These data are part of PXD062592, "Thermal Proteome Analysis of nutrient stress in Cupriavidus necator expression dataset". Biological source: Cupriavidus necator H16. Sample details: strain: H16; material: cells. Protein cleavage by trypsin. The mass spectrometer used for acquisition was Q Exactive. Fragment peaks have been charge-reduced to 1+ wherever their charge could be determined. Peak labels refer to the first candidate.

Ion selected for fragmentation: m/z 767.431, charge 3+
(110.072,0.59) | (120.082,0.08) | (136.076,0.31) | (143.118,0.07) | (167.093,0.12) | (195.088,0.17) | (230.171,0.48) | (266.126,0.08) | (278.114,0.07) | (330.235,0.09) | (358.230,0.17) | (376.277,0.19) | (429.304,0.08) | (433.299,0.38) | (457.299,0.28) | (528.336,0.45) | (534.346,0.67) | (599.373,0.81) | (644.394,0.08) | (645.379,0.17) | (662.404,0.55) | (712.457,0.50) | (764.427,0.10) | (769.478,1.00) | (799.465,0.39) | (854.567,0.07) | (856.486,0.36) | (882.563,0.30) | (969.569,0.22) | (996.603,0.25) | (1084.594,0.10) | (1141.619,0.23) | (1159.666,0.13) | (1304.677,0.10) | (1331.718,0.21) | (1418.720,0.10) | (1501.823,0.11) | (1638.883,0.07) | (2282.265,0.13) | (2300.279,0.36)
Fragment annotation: y1 376.277; y2 433.299; y3 534.346; y4 662.404; y5 799.465; y6 856.486; y7 969.569; y8 1084.594; y9 1141.619; y10 1304.677; y11 1418.720; b2 358.230; b3 457.299; b4 528.336; b5 599.373; b6 712.457; b7 769.478; b8 882.563; b9 996.603; b10 1159.666; b12 1331.718; b14 1501.823; b15 1638.883; y4-H2O 644.394; y4-NH3 645.379; a2 330.235; a3 429.304; a8 854.567; parent 2300.279; int(GH-CO) 167.093; int(GH) 195.088; int(HQ) 266.126; int(NY) 278.114; imm. H 110.072; imm. Y 136.076; cleaved tag 230.171
Possible identities: {"(tmt)-GAVAALGINYGDLGHQTGK(tmt)": "99%"}
Molecular formula: C96[13C]8H168N26[15N]2O30; Monoisotopic mass: 2299.2690 Da; Matched intensity: 96%; Backbone bonds with an ion: 17 of 18; Source protein: ABC transporter substrate-binding protein (H16_A1399, Q0KBT6); Location: 256-274; Order taken from the database: G1-A2